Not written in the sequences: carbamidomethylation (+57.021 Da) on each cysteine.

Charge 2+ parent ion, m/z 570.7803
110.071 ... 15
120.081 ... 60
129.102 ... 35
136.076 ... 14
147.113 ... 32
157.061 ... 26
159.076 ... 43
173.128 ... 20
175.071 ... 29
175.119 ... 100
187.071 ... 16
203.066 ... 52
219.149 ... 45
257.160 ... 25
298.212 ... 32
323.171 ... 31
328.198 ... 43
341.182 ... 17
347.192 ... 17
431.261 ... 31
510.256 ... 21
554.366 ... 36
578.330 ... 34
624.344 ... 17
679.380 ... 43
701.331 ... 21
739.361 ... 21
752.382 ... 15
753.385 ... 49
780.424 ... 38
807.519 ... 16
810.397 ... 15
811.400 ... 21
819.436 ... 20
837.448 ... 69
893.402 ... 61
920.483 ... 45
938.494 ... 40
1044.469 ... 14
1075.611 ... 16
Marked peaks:
120.08 → imm. F
129.10 → y1-H2O
147.11 → y1
175.07 → a2
203.07 → b2
431.26 → y4
578.33 → y5
679.38 → y6
780.42 → y7
819.44 → y8-H2O
837.45 → y8
920.48 → y9-H2O
938.49 → y9
Candidates, best first: {"SDTGTTFGNLK": 0.99}
Formula: C48H77N13O19; Calculated mass: 1139.5459 Da; Share of listed intensity explained: 41%; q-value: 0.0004; Protein match: Nuclear pore complex protein Nup136b (NbNup136b, W6JLY3); Order not shown by the fragments: S1-D2, G8-L10

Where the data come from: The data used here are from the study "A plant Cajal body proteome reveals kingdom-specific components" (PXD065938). The sample analysed here came from Nicotiana benthamiana. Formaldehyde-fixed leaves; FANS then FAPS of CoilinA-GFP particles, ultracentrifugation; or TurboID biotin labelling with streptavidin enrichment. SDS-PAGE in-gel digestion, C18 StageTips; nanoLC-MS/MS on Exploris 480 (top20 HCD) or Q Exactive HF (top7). The sample: material: leaf nuclear fractions and isolated Cajal bodies; extract: fluorescence-activated sorted nuclei and particles, crosslink reversed; method: label-free, Orbitrap Exploris 480, top20 HCD; pooled peak list. The enzyme used for digestion was trypsin. Peaks come from MaxQuant's processed lists, in which most multiply charged fragments are given as 1+.